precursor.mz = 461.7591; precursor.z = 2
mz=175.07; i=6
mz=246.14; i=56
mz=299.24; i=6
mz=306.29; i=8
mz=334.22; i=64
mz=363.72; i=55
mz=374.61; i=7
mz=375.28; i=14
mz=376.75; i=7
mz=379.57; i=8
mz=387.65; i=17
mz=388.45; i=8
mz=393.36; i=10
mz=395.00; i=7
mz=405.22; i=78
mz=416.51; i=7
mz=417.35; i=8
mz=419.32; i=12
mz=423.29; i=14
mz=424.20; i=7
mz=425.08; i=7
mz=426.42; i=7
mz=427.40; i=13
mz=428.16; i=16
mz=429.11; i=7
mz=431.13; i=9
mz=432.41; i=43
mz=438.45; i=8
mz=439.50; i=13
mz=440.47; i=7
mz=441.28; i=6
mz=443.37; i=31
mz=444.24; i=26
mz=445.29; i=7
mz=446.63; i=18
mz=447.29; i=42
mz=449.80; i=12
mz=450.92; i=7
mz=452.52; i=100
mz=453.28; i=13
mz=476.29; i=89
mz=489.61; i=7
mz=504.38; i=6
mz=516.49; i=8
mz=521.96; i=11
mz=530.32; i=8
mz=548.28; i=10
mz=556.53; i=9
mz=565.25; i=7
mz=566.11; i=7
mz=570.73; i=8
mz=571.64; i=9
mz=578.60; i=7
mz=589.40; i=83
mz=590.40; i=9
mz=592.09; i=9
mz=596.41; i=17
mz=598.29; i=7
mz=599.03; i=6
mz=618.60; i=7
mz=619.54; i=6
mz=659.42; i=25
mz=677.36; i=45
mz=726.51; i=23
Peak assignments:
m/z 175.07: y1 +R
m/z 246.14: y2 +A
m/z 375.28: y3 +E
m/z 476.29: y4 +T
m/z 589.40: y5 +I
m/z 726.51: y6 +H
m/z 363.72: y6 2+
m/z 334.22: b3 +[Delta:H(2)C(2)]-IGH
m/z 447.29: b4 +I
m/z 548.28: b5 +T
m/z 677.36: b6 +E
m/z 530.32: b5-H2O
m/z 659.42: b6-H2O
m/z 306.29: a3
m/z 419.32: a4
m/z 452.52: p-H2O 2+
m/z 590.40: y5 13C
Putative peptide: [Delta:H(2)C(2)]-IGHITEAR
Conf.: 0.70
Alternatives: none of these [0.30]
Observed mass: 921.504 Da

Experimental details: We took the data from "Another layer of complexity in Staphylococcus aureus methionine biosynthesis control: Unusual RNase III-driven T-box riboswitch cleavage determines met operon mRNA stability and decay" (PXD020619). The material is from Staphylococcus aureus subsp. aureus str. Newman. Proteolytic enzyme: trypsin. The fragments were produced by CID. Fragment tolerance: 0.5 m/z.